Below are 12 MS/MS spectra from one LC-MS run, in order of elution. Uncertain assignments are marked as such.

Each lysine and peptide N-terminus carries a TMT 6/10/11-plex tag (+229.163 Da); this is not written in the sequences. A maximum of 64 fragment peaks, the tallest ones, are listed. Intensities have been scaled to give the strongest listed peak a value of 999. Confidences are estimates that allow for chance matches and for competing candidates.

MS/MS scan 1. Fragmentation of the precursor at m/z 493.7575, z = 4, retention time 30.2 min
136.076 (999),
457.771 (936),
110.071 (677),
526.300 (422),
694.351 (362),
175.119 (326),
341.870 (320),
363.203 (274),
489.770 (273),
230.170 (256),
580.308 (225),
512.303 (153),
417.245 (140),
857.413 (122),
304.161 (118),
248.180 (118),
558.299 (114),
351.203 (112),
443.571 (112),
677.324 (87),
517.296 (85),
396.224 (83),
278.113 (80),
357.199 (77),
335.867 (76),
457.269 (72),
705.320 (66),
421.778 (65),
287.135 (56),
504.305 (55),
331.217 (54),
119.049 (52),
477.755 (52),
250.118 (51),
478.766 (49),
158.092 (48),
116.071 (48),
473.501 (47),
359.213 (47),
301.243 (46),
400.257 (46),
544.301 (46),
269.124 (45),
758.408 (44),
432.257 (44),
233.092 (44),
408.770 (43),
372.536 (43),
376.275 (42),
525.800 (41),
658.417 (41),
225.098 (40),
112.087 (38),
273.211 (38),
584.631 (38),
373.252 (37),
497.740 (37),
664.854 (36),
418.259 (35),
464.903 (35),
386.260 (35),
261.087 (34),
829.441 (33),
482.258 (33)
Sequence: EM(ox)KDHYNYIER
Assignment confidence: almost certain
Explained intensity: 52%
Backbone bonds with an ion: 9 of 10
Source protein: Protein PFC0760c (PFC0760c, O77384)
Precursor neutral mass: 1971.001 Da
Fragment annotation: {"H immonium": 110.071, "R-NH3 immonium": 112.087, "Y immonium": 136.076, "y1-NH3": 158.092, "y1": 175.119, "cleaved tag": 230.170, "internal YN-CO": 250.118, "internal YN": 278.113, "y2-NH3": 287.135, "y2": 304.161, "a1": 331.217, "b1": 359.213, "b5+++": 372.536, "y3": 417.245, "b3++": 432.257, "b7+++": 464.903, "parent-CH4SO++++": 477.755, "b4++": 489.770, "y7++": 497.740, "b5++": 558.299, "y4": 580.308, "y5-NH3": 677.324, "y5": 694.351, "y6": 857.413}

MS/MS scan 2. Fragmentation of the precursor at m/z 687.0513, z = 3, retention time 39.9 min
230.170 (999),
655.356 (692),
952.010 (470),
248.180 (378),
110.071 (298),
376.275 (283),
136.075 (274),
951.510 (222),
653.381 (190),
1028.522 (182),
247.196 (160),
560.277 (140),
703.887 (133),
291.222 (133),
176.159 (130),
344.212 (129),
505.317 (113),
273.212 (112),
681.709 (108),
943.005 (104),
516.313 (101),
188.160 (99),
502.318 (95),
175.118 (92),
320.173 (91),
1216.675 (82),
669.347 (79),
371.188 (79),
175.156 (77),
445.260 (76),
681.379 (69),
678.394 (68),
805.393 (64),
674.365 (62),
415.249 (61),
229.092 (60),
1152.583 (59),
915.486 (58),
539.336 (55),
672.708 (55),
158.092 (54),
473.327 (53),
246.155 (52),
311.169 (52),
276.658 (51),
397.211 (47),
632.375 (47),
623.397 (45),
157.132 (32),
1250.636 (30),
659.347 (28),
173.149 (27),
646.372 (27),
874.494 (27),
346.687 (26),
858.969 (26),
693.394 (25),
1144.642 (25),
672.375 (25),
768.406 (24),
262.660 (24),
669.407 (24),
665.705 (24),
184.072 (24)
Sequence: NTAGTKPYDNYK
Assignment confidence: highly likely
Explained intensity: 36%
Backbone bonds with an ion: 8 of 11
Source protein: Uncharacterized protein (PF3D7_1113000, Q8IIN2)
Precursor neutral mass: 2058.132 Da
Fragment annotation: {"Y immonium": 136.075, "cleaved tag": 230.170, "b1": 344.212, "y1": 376.275, "b2": 445.260, "b6++": 516.313, "y2": 539.336, "b8++": 646.372, "y3": 653.381, "b5": 674.365, "parent-NH3+++": 681.379, "parent-NH3+++ M+1": 681.709, "y7++": 693.394, "b9++": 703.887, "y4": 768.406, "y6": 1028.522}

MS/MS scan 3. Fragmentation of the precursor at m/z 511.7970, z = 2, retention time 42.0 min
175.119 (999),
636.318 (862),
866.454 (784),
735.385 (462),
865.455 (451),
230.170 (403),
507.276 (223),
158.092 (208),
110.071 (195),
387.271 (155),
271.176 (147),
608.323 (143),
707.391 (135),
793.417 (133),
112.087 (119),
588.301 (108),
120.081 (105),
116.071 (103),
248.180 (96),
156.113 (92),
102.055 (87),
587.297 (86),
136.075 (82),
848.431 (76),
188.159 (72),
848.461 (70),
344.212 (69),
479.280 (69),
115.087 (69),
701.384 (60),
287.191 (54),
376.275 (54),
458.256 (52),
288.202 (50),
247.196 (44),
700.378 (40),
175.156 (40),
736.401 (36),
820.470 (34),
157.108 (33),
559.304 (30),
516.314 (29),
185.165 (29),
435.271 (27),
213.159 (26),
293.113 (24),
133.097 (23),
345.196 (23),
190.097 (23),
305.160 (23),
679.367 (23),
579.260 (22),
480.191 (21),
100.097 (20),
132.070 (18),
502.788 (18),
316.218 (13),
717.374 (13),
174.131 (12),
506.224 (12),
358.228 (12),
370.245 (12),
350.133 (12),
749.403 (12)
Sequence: GGYEVLR
Assignment confidence: highly likely
Explained intensity: 61%
Backbone bonds with an ion: 6 of 6
Source protein: DNA replication licensing factor MCM2 (mcm2, Q9GR05)
Precursor neutral mass: 1021.579 Da
Fragment annotation: {"E immonium": 102.055, "R-NH3 immonium": 112.087, "Y immonium": 136.075, "y1-H2O": 157.108, "y1-NH3": 158.092, "y1": 175.119, "internal VL-CO": 185.165, "internal VL": 213.159, "cleaved tag": 230.170, "y2-NH3": 271.176, "b1": 287.191, "y2": 288.202, "internal YE": 293.113, "a2": 316.218, "b2": 344.212, "internal GYE": 350.133, "y3-NH3": 370.245, "y3": 387.271, "a3": 479.280, "parent-H2O++": 502.788, "b3": 507.276, "y4": 516.314, "a4": 608.323, "b4": 636.318, "a5": 707.391, "b5-H2O": 717.374, "b5": 735.385, "y6": 736.401, "a6": 820.470, "b6": 848.461}

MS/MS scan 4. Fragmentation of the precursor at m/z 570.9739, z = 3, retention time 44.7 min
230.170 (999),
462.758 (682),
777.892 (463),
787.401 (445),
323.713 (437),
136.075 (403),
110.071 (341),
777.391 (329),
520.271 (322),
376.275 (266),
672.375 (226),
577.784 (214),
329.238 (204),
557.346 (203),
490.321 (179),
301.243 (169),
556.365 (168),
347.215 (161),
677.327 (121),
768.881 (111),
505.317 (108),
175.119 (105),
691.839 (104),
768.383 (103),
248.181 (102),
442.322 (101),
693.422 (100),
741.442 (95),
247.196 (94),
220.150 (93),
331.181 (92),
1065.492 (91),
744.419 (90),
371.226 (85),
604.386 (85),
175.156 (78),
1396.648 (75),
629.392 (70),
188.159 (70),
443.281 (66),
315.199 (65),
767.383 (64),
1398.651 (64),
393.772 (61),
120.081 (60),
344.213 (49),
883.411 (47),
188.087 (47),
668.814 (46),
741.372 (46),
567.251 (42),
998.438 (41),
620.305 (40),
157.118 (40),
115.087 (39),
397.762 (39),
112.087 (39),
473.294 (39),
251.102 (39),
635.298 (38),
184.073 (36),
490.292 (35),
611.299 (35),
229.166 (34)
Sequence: VLDDDYDRNK
Assignment confidence: almost certain
Explained intensity: 58%
Backbone bonds with an ion: 8 of 9
Source protein: LEM3/CDC50 family protein, putative (PF3D7_1029400, Q8IJB1)
Precursor neutral mass: 1709.900 Da
Fragment annotation: {"R-NH3 immonium": 112.087, "Y immonium": 136.075, "cleaved tag": 230.170, "a1": 301.243, "y3-NH3++": 315.199, "y3++": 323.713, "b1": 329.238, "y1": 376.275, "b2": 442.322, "y5++": 462.758, "y2-NH3": 473.294, "y2": 490.321, "y6++": 520.271, "b3": 557.346, "y7++": 577.784, "b8++": 611.299, "y3-NH3": 629.392, "y8++": 635.298, "b4": 672.375, "y9++": 691.839, "y4-NH3": 744.419, "b5": 787.401, "b7": 1065.492}

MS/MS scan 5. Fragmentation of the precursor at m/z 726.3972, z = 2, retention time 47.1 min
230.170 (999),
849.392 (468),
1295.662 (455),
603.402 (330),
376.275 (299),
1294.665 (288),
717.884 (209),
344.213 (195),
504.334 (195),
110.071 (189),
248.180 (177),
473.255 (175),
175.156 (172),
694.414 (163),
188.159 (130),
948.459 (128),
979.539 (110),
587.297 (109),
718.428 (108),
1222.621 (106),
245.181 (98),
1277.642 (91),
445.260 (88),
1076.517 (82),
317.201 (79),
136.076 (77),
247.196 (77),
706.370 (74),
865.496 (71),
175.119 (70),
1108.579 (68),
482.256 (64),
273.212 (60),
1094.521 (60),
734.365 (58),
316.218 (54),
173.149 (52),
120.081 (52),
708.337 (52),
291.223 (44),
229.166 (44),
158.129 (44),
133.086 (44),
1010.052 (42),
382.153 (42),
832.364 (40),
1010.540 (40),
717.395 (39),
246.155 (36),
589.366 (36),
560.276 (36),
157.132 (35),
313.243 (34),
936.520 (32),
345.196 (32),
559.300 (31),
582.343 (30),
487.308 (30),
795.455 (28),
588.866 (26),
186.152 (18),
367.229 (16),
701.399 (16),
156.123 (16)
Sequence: NENFDVQK
Assignment confidence: almost certain
Explained intensity: 56%
Backbone bonds with an ion: 7 of 7
Source protein: Uncharacterized protein (PF3D7_0704300, A0A143ZVW7)
Precursor neutral mass: 1450.780 Da
Fragment annotation: {"F immonium": 120.081, "cleaved tag": 230.170, "a1": 316.218, "b1": 344.213, "y1": 376.275, "a2": 445.260, "b2": 473.255, "y2-NH3": 487.308, "y2": 504.334, "a3": 559.300, "b3": 587.297, "y3": 603.402, "y4-NH3": 701.399, "a4": 706.370, "parent-H2O++": 717.395, "parent-NH3++": 717.884, "y4": 718.428, "b4": 734.365, "b5-NH3": 832.364, "b5": 849.392, "y5": 865.496, "b6": 948.459, "y6": 979.539, "b7": 1076.517, "y7": 1108.579}

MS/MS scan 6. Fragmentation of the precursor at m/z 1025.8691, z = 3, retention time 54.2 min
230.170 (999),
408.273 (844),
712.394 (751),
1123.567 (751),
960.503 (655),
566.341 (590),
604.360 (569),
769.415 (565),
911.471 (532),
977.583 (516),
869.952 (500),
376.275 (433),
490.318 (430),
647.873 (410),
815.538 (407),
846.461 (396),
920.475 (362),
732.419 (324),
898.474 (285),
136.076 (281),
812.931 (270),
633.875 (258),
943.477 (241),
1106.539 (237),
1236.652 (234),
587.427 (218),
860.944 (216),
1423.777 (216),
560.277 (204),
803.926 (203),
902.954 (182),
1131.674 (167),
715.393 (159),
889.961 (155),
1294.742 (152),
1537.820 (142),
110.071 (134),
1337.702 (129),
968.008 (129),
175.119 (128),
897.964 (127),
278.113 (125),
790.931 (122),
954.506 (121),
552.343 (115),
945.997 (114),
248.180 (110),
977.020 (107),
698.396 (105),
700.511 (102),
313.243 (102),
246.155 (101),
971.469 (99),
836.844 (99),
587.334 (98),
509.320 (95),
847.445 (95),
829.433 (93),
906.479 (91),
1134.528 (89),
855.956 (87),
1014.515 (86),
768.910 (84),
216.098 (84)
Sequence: KIDTTNYENSNTLYNNQNNK
Assignment confidence: almost certain
Explained intensity: 79%
Backbone bonds with an ion: 18 of 19
Source protein: Chaperone binding protein, putative (PF3D7_1334200, A0A5K1K963)
Precursor neutral mass: 3074.585 Da
Fragment annotation: {"Y immonium": 136.076, "internal TN": 216.098, "cleaved tag": 230.170, "internal NY": 278.113, "y1": 376.275, "b3++": 408.273, "y2": 490.318, "b5++": 509.320, "b6++": 566.341, "y3-NH3": 587.334, "b1": 587.427, "y3": 604.360, "b7++": 647.873, "b2": 700.511, "b8++": 712.394, "y4-NH3": 715.393, "y4": 732.419, "b9++": 769.415, "b10-H2O++": 803.926, "b10++": 812.931, "b3": 815.538, "y5-NH3": 829.433, "y5": 846.461, "b11-H2O++": 860.944, "b11++": 869.952, "b12-H2O++": 911.471, "b12++": 920.475, "y6-NH3": 943.477, "y6": 960.503, "b13-H2O++": 968.008, "b13++": 977.020, "y7-NH3": 1106.539, "y7": 1123.567, "b6": 1131.674, "y8": 1236.652, "b7": 1294.742, "y9": 1337.702, "b8": 1423.777, "b9": 1537.820}

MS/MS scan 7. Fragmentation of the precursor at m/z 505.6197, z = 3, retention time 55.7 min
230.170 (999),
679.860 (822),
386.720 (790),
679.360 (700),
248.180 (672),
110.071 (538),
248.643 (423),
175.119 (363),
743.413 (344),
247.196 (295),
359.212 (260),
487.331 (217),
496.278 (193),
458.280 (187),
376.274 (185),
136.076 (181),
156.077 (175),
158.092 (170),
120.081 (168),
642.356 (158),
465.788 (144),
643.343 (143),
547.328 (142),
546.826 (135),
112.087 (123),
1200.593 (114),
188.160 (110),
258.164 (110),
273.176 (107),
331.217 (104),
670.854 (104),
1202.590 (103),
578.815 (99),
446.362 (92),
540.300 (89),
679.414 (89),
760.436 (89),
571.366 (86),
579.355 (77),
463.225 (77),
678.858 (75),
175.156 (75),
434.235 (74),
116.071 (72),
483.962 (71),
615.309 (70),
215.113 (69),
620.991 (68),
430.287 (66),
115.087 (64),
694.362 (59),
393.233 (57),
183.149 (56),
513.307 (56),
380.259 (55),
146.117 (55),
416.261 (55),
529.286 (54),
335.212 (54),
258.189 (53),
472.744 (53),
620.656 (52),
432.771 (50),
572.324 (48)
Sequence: unidentified
Precursor neutral mass: 1513.837 Da

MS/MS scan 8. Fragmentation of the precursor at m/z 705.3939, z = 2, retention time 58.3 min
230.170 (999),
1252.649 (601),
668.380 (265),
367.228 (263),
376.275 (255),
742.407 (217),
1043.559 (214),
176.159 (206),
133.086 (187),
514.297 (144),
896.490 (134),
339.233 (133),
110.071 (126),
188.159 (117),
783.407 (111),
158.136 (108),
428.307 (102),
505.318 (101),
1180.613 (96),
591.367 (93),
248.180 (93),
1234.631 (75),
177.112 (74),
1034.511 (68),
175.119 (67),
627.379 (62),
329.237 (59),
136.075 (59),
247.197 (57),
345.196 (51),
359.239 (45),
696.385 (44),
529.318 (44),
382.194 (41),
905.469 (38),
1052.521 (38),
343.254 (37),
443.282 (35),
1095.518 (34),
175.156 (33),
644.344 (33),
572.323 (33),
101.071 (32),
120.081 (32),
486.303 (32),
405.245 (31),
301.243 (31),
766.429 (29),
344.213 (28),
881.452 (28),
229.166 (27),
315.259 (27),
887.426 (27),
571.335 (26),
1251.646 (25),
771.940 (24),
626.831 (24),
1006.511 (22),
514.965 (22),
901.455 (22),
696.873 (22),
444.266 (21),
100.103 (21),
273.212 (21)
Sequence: HFLDYEK
Assignment confidence: highly likely
Explained intensity: 54%
Backbone bonds with an ion: 6 of 6
Source protein: Uncharacterized protein (PF3D7_0719400, Q8IBQ8)
Precursor neutral mass: 1408.773 Da
Fragment annotation: {"H immonium": 110.071, "F immonium": 120.081, "Y immonium": 136.075, "cleaved tag": 230.170, "a1": 339.233, "b1": 367.228, "y1": 376.275, "a2": 486.303, "y2": 505.318, "b2": 514.297, "b3": 627.379, "y3": 668.380, "parent-H2O++": 696.385, "parent-NH3++": 696.873, "b4": 742.407, "y4": 783.407, "y5": 896.490, "b5": 905.469, "a6": 1006.511, "b6": 1034.511, "y6": 1043.559}

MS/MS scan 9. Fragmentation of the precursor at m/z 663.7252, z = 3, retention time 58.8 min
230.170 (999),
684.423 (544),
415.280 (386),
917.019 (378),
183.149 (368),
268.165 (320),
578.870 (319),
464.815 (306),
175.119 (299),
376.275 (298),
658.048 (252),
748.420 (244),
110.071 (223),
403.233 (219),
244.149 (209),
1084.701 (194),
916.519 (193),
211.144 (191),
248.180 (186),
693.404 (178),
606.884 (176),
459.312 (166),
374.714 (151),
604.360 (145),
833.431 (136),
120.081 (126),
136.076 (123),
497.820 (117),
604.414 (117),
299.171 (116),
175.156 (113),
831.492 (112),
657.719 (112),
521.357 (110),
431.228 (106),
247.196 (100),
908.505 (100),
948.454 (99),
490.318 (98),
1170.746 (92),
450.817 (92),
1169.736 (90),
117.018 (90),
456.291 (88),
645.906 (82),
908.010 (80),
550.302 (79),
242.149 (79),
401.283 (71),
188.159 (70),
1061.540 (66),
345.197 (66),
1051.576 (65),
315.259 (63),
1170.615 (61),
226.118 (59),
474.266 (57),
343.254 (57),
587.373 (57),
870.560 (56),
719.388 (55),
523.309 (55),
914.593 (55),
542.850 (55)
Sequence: IKEVIDNDNNK
Assignment confidence: almost certain
Explained intensity: 35%
Backbone bonds with an ion: 9 of 10
Source protein: Uncharacterized protein (PF3D7_0704000, C0H4K3)
Precursor neutral mass: 1988.154 Da
Fragment annotation: {"cleaved tag": 230.170, "a1": 315.259, "b1": 343.254, "y1": 376.275, "b3++": 415.280, "b4++": 464.815, "y2": 490.318, "b5++": 521.357, "b6++": 578.870, "y3": 604.360, "parent-H2O+++": 657.719, "parent-NH3+++": 658.048, "b8++": 693.404, "y4": 719.388, "y5": 833.431, "y6": 948.454, "y7": 1061.540}

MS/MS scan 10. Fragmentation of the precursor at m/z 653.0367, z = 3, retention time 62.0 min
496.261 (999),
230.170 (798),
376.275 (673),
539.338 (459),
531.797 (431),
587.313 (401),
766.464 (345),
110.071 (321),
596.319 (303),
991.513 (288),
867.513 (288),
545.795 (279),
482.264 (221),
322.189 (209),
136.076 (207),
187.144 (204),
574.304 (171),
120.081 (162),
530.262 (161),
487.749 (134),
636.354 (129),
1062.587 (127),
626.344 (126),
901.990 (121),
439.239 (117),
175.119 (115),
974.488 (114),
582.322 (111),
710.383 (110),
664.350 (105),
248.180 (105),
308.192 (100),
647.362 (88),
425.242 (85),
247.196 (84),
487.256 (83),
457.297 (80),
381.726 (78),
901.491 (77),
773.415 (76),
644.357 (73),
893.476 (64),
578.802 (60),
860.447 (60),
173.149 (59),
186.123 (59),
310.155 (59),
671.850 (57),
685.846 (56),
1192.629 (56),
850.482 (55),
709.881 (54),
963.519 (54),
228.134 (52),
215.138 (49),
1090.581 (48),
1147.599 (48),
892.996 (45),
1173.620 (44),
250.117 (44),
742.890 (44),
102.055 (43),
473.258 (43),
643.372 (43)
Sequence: RQEFSNVTLNYK
Assignment confidence: highly likely
Explained intensity: 69%
Backbone bonds with an ion: 7 of 11
Source protein: Metacaspase-3 (MCA3, Q8ILT4)
Precursor neutral mass: 1956.088 Da
Fragment annotation: {"E immonium": 102.055, "F immonium": 120.081, "Y immonium": 136.076, "internal TL-CO": 187.144, "internal TL": 215.138, "internal LN": 228.134, "cleaved tag": 230.170, "b3++": 322.189, "y1": 376.275, "b5++": 439.239, "b6-H2O++": 487.256, "b6-NH3++": 487.749, "b6++": 496.261, "y2": 539.338, "b7++": 545.795, "b8-H2O++": 587.313, "b8++": 596.319, "b3-NH3": 626.344, "y3-NH3": 636.354, "b3": 643.372, "parent-NH3+++": 647.362, "b10++": 709.881, "y4": 766.464, "b4-NH3": 773.415, "y5-NH3": 850.482, "b5-NH3": 860.447, "y5": 867.513, "a6": 963.519, "b6-NH3": 974.488, "b6": 991.513, "a7": 1062.587, "b7": 1090.581, "b8-H2O": 1173.620}

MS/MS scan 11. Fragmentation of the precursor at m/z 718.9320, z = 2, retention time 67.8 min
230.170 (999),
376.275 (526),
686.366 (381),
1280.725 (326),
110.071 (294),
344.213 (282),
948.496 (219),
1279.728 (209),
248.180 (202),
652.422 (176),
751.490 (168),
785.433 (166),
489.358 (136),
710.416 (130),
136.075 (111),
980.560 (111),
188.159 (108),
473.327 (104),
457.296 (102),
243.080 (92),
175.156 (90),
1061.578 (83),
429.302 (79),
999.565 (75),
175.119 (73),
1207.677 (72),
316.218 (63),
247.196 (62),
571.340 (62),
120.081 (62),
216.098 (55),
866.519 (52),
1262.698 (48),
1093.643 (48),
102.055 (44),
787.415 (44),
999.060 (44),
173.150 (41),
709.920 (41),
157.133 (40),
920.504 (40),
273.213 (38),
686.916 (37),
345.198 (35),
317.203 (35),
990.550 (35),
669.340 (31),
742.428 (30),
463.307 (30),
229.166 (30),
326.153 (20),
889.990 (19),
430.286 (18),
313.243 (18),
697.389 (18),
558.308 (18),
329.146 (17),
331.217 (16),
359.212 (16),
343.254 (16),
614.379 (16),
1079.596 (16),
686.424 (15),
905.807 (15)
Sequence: NINDVYIK
Assignment confidence: almost certain
Explained intensity: 61%
Backbone bonds with an ion: 7 of 7
Source protein: Uncharacterized protein (PF3D7_1326600, A0A5K1K8I1)
Precursor neutral mass: 1435.849 Da
Fragment annotation: {"Y immonium": 136.075, "cleaved tag": 230.170, "a1": 316.218, "internal NDV": 329.146, "b1": 344.213, "y1": 376.275, "a2": 429.302, "b2": 457.296, "y2": 489.358, "b3": 571.340, "y3": 652.422, "b4-NH3": 669.340, "b4": 686.366, "parent-H2O++": 709.920, "parent-NH3++": 710.416, "y4": 751.490, "b5": 785.433, "y5": 866.519, "a6": 920.504, "b6": 948.496, "y6": 980.560, "b7": 1061.578, "y7": 1093.643}

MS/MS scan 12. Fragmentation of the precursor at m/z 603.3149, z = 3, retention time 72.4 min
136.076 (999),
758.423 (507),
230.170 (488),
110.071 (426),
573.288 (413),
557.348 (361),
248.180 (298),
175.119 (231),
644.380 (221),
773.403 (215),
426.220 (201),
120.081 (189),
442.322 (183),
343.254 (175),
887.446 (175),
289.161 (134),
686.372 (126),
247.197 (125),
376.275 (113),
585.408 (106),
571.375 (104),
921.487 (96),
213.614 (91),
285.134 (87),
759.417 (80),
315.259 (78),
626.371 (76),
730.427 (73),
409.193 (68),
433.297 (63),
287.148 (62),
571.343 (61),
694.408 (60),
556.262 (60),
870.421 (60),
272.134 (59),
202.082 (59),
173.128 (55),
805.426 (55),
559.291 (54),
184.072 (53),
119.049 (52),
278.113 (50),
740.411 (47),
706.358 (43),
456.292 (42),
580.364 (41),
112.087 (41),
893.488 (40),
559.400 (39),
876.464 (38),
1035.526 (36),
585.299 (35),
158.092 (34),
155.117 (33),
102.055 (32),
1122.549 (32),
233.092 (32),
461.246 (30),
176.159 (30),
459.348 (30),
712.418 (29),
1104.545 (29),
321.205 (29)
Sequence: LVDSNYNSIFHNR
Assignment confidence: almost certain
Explained intensity: 78%
Backbone bonds with an ion: 12 of 12
Source protein: K Homology domain-containing protein (PF3D7_1359600, A0A5K1K8U0)
Precursor neutral mass: 1806.923 Da
Fragment annotation: {"H immonium": 110.071, "R-NH3 immonium": 112.087, "F immonium": 120.081, "Y immonium": 136.076, "y1-NH3": 158.092, "y1": 175.119, "internal SN-H2O": 184.072, "internal SN": 202.082, "y3++": 213.614, "cleaved tag": 230.170, "y2-NH3": 272.134, "internal NY": 278.113, "internal FH": 285.134, "y4++": 287.148, "y2": 289.161, "a1": 315.259, "b1": 343.254, "y3-NH3": 409.193, "y3": 426.220, "b2": 442.322, "y4-NH3": 556.262, "b3": 557.348, "y4": 573.288, "b4-H2O": 626.371, "b4": 644.380, "y5": 686.372, "a5": 730.427, "b5-H2O": 740.411, "b5": 758.423, "y6": 773.403, "y7-NH3": 870.421, "y7": 887.446, "a6": 893.488, "b6": 921.487, "b7": 1035.526, "b8-H2O": 1104.545}

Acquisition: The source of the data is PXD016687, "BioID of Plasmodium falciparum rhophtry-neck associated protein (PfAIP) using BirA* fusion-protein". Taxonomy: Plasmodium falciparum. Conditions of this sample: material: schizont-infected erythrocytes; genotype: PfAIP-2xFKBP-GFP with mCherry-FRB-BirA* ligase; extract: streptavidin enrichment of biotinylated proteins; method: TMT labelling, nanoLC-MS/MS Q Exactive Plus, positive DDA; mixed samples: rapalog-treated and untreated. Protease for the digest: trypsin.